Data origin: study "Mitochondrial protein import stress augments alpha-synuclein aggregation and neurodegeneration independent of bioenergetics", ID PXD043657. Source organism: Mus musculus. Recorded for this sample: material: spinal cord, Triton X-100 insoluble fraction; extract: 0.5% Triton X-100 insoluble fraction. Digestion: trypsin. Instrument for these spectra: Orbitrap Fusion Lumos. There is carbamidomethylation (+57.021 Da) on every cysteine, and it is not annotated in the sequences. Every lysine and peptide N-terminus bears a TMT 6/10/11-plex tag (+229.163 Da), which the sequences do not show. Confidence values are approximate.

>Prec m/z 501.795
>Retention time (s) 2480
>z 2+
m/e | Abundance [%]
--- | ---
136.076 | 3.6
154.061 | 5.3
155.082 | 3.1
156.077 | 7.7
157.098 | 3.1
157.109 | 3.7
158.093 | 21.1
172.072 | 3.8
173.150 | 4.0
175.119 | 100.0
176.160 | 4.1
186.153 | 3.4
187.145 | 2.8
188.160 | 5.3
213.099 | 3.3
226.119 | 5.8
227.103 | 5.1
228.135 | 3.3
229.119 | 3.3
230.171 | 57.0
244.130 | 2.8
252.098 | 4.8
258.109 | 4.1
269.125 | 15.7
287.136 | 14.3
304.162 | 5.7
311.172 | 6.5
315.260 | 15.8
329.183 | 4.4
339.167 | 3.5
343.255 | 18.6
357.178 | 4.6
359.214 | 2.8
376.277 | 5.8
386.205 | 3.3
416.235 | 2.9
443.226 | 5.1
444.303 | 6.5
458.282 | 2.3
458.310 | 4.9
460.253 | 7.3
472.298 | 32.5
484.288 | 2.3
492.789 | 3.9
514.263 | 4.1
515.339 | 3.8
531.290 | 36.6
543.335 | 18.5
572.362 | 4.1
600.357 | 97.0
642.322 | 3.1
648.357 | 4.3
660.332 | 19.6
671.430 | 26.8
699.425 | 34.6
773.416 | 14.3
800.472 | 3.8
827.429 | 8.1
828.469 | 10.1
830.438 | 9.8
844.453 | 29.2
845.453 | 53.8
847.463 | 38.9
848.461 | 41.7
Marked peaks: 175.119 y1 +R, 304.162 y2 +E, 460.253 y4 +GV, 531.290 y5 +A, 660.332 y6 +E, 343.255 b1 +L, 472.298 b2 +E, 543.335 b3 +A, 600.357 b4 +G, 699.425 b5 +V, 828.469 b6 +E, 157.109 y1-H2O, 158.093 y1-NH3, 287.136 y2-NH3, 386.205 y3-NH3, 443.226 y4-NH3, 514.263 y5-NH3, 642.322 y6-H2O, 315.260 a1, 444.303 a2, 515.339 a3, 572.362 a4, 671.430 a5, 800.472 a6, 492.789 prec-H2O 2+, 157.098 internal-GV, 228.135 internal-AGV, 229.119 internal-VE, 258.109 internal-EAG, 357.178 internal-EAGV, 230.171 tag ion
Candidate peptides: {"LEAGVER": "near certain, 99%"}
Elemental formula: C40[13C]4H76N11[15N]O14
Theoretical neutral mass: 1001.5708 Da
Matched intensity: 65%
Backbone bonds with an ion: 6 of 6
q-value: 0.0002
Observed mass: 1001.575 Da